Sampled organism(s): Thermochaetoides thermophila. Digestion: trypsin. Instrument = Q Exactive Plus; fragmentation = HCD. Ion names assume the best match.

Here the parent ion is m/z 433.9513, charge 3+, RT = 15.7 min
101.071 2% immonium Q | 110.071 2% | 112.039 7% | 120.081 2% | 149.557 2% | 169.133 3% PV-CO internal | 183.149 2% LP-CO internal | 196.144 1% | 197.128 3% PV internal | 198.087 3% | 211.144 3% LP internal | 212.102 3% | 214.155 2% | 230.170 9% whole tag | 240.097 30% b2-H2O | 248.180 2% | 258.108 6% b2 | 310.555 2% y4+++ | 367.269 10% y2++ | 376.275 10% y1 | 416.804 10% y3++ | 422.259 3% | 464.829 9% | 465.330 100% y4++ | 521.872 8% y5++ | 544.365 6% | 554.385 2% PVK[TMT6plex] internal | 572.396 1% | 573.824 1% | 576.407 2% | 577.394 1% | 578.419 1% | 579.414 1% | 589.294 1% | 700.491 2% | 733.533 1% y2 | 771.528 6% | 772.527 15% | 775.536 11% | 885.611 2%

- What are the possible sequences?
  [Acetyl]-SQLPVK[TMT6plex]K[TMT6plex]
How sure: almost certain, 99%